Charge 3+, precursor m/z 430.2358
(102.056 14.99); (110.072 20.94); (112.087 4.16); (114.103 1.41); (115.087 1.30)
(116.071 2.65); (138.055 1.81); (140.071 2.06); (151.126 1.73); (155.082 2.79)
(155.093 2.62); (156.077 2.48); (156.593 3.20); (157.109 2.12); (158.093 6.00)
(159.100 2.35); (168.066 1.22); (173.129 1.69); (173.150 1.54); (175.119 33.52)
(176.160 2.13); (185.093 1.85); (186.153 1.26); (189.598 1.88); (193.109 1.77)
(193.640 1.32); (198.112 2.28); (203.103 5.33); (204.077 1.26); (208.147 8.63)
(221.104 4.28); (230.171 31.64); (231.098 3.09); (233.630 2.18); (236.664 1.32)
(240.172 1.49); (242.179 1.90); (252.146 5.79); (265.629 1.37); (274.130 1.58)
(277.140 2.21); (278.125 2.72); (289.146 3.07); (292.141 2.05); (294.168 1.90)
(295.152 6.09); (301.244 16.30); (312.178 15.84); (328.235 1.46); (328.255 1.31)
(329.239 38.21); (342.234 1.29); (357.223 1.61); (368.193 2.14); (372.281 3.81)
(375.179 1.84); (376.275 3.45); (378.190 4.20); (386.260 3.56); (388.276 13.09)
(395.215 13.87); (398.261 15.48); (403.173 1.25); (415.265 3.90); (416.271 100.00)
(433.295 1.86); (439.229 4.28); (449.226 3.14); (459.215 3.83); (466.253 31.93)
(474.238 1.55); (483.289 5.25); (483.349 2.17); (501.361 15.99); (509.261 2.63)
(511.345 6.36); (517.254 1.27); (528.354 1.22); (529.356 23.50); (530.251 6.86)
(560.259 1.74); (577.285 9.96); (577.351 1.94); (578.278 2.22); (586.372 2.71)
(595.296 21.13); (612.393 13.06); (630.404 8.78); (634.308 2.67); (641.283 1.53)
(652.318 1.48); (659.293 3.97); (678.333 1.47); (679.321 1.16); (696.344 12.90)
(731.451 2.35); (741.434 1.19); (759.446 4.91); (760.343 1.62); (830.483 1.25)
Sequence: (tmt)-VSITEAM(ox)HR
Estimated probability: 0.99
Calculated mass: 1287.6808 Da
Precursor error: +3.7 ppm
Intensity explained: 77%
Bonds covered: 8 of 8
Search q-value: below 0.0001
Observed mass: 1287.686 Da
Order taken from the database: none
Peak labels: 416.271 b2 | 329.239 b1 | 175.119 y1 | 466.253 y4-CH4SO | 230.171 tag ion | 529.356 b3 | 595.296 y5-CH4SO | 110.072 H immonium | 301.244 a1 | 501.361 a3 | 312.178 y2 | 398.261 b2-H2O | 102.056 E immonium | 395.215 y3-CH4SO | 388.276 a2 | 612.393 b4-H2O | 696.344 y6-CH4SO | 630.404 b4 | 530.251 y4 | 511.345 b3-H2O | 295.152 y2-NH3 | 158.093 y1-NH3 | 203.103 int TE-CO | 759.446 b5 | 112.087 R-NH3 immonium | 659.293 y5 | 459.215 y3 | 156.593 y2++ | 231.098 int TE | 731.451 a5 | 233.630 y4-CH4SO++ | 157.109 y1-H2O | 294.168 y2-H2O | 760.343 y6 | 641.283 y5-H2O | 265.629 y4++ | 830.483 b6 | 741.434 b5-H2O

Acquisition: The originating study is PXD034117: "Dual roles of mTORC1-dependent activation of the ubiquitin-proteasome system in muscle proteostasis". The origin of the sample is Mus musculus. The proteins underwent trypsin digestion. Note that the instrument was Q Exactive HF.